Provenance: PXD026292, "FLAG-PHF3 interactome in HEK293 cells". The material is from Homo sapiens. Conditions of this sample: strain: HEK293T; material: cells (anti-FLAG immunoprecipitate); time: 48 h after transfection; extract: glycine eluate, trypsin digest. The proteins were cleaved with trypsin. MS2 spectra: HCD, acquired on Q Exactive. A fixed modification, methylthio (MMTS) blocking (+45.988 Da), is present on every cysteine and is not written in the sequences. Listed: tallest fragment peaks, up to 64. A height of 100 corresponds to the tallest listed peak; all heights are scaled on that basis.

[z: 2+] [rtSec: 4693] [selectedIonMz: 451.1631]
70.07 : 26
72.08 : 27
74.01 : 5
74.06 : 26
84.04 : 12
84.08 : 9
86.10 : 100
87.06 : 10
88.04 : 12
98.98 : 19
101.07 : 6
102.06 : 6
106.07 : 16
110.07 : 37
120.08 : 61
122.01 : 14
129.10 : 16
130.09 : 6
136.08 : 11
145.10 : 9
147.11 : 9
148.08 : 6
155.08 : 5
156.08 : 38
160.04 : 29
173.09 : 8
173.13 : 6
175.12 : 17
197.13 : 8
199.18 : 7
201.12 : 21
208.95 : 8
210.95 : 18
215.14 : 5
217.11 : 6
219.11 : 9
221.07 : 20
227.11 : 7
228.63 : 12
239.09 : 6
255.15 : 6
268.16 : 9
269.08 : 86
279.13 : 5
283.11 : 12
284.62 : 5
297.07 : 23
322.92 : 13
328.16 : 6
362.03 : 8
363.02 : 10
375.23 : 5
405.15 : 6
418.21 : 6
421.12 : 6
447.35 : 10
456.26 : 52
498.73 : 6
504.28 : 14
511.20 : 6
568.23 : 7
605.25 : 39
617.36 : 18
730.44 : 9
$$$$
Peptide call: CFCPSPR
Confidence: fairly high
Other possibilities: -
Modified residues: only the fixed ones
Formula: C36H56N10O9S4
Calculated mass: 900.3115 Da
Mass error: +0.2 ppm
Matched intensity: 32%
Bond coverage: 3 of 6
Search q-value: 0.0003
Source protein: Neurogenic locus notch homolog protein 2 (NOTCH2, Q04721)
Precursor neutral mass: 900.312 Da
Peak labels: 175.12 [y1], 456.26 [y4], 228.63 [y4++], 605.25 [y5], 297.07 [b2], 255.15 [y2-NH3], 122.01 [a1], 269.08 [a2], 70.07 [immonium P], 120.08 [immonium F]